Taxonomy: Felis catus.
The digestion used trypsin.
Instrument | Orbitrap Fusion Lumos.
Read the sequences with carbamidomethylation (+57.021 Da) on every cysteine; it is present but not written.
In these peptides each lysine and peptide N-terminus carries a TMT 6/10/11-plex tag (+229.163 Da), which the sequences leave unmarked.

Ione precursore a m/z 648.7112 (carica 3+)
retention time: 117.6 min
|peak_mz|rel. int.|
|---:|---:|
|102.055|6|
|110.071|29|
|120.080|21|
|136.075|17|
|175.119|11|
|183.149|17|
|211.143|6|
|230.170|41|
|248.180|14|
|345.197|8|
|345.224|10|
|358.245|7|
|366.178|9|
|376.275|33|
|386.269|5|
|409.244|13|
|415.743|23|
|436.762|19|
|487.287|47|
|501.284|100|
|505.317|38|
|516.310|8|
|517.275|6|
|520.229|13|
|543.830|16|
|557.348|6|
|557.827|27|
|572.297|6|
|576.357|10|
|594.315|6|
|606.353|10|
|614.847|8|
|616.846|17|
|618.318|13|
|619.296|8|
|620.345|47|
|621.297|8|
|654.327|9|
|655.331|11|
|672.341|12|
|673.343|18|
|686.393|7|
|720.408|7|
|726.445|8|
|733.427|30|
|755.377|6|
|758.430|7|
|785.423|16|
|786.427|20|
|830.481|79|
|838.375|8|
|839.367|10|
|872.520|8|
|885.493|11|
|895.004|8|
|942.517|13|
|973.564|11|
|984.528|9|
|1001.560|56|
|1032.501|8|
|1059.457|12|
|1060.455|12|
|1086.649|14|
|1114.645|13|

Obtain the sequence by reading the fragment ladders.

The precursor has m/z 648.7112 and charge 3+, which gives a neutral mass of 1943.112 Da.

y-ion series, C-terminus onward, starting at 19.018 (water plus a proton):
y1 376.275: +357.257 = K(+229.16)
y2 505.317: +129.042 = E
y3 620.345: +115.028 = D
y4 733.427: +113.082 = L/I
y5 830.481: +97.054 = P
Remaining mass between the last y ion and MH+: 1113.64 = a gap, left open

b-ion series, N-terminus onward, starting at 1.007 (a proton):
b1 386.269: +385.262 = R with the terminal +229.16
b ion 872.520: +486.251 = a gap, left open
b ion 1001.560: +129.040 = E
b ion 1114.645: +113.085 = L/I

These steps get as far as R<gap 486.251>ELPLDEK, leaving the gaps open. Any L could be I.

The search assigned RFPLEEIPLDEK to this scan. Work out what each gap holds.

FPLE accounts for the 486.251 gap (calc. 486.248).
Its calculated mass is 1943.113 Da, and the precursor gives 1943.112.

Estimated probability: 0.99
Peak identities:
  102.055 imm. E
  120.080 imm. F
  183.149 internal PL-28
  211.143 internal PL
  230.170 cleaved tag
  376.275 y1
  386.269 b1
  415.743 y5(2+)
  436.762 b5(2+)
  501.284 b6(2+)
  505.317 y2
  516.310 b2-17
  557.827 b7(2+)
  606.353 b8(2+)
  620.345 y3
  720.408 b10(2+)
  726.445 b4-17
  733.427 y4
  830.481 y5
  872.520 b5
  973.564 a6
  984.528 b6-17
  1001.560 b6
  1086.649 a7
  1114.645 b7